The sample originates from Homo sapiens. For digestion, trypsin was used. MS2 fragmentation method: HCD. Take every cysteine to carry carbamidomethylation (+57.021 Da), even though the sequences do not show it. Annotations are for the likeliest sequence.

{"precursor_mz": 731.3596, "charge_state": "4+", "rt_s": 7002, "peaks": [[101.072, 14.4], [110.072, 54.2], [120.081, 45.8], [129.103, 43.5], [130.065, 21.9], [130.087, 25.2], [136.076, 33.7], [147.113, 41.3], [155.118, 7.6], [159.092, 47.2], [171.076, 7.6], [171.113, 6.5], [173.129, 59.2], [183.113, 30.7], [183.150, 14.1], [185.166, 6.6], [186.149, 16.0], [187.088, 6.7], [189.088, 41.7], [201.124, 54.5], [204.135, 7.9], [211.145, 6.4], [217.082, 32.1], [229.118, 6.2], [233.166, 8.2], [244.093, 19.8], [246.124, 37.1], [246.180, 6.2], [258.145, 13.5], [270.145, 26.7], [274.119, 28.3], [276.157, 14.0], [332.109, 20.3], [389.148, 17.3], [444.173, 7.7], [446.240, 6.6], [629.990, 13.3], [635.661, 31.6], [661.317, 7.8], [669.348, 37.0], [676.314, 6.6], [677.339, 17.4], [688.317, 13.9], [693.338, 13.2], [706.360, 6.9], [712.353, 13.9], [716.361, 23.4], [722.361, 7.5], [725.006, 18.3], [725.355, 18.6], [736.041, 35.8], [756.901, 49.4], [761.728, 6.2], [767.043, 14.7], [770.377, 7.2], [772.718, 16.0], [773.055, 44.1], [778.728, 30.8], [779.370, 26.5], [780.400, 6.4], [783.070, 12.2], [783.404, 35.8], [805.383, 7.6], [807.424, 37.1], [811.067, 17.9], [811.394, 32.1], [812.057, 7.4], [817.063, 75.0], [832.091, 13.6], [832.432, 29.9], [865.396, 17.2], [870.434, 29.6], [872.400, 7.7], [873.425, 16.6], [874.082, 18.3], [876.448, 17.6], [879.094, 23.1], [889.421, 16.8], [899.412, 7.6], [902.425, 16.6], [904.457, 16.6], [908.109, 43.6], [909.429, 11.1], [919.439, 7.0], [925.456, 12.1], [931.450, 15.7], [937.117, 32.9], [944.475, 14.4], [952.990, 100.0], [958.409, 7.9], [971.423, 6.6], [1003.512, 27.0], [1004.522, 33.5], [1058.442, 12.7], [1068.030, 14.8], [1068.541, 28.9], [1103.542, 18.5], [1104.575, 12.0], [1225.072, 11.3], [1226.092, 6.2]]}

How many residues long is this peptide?
Peptide length = 26 residues.

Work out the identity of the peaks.
147.113	y1 +K
756.901	y13²⁺
807.424	y14²⁺ +T
904.457	y16²⁺ +GH
952.990	y17²⁺ +P
635.661	y17³⁺
1003.512	y18²⁺ +T
669.348	y18³⁺
1068.030	y19²⁺ +E
712.353	y19³⁺
1103.542	y20²⁺ +A
736.041	y20³⁺
778.728	y21³⁺ +Q
1225.072	y22²⁺ +D
817.063	y22³⁺
879.094	y23³⁺ +W
908.109	y24³⁺ +S
937.117	y25³⁺ +S
201.124	b2 +LS
902.425	b24³⁺
129.103	y1-H2O
130.087	y1-NH3
944.475	y17-NH3²⁺
183.113	b2-H2O
270.145	b3-H2O
173.129	a2
244.093	int DQ
246.124	int SW-CO
274.119	int SW
389.148	int SWD
444.173	int DQAE
101.072	imm. Q
110.072	imm. H
159.092	imm. W
1068.541	y19²⁺+i

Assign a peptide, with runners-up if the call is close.
- LSSWDQAETPGHTPSLRWDETPGRAK | near certain